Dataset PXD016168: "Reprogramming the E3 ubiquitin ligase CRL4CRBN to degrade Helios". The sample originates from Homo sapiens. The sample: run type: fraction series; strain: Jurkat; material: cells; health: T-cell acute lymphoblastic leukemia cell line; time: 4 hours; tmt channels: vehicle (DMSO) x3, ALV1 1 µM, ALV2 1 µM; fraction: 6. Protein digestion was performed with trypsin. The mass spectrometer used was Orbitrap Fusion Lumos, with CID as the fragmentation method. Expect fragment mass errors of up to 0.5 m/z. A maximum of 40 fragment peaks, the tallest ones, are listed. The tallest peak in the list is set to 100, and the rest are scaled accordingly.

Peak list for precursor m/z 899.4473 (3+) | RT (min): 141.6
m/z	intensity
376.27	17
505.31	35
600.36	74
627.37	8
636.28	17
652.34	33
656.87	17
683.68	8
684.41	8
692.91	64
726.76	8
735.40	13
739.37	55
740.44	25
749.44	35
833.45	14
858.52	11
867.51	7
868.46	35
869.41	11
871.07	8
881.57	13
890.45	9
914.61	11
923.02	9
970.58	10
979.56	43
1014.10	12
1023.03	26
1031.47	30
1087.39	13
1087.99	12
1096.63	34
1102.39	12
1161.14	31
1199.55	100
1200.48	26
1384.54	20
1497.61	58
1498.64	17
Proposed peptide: LPSAHTC[Carbamidomethyl]FNQLDLPAYESFEK[TMT6plex]
Match probability: 0.98
Not ruled out: none found
Modified residues: carbamidomethylation on C7 and a TMT 6/10/11-plex tag on K21; Formula: C119[13C]4H183N28[15N]O37S; Calculated monoisotopic mass: 2695.3155 Da; Mass error: +1.7 ppm; Explained intensity: 85%; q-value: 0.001; Protein: E3 ubiquitin-protein ligase HUWE1 (HUWE1, Q7Z6Z7); Residues: 4335-4355; Protein's organism: Homo sapiens; Observed mass: 2695.320 Da; Stretches of unproven order: L1-D12
Annotation: 376.27 y1 | 505.31 y2 | 600.36 y8^2 | 652.34 y3 | 656.87 y9^2 | 683.68 b12-H2O^2 | 692.91 b12^2 | 739.37 y4 | 740.44 y4 M+1 | 749.44 b13^2 | 833.45 b15^2 | 868.46 y5 | 869.41 y5 M+1 | 970.58 b17-H2O^2 | 979.56 b17^2 | 1014.10 b18-H2O^2 | 1023.03 b18^2 | 1031.47 y6 | 1096.63 b19^2 | 1102.39 y7 | 1161.14 b20^2 | 1199.55 y8 | 1200.48 y8 M+1 | 1384.54 b12 | 1497.61 b13 | 1498.64 b13 M+1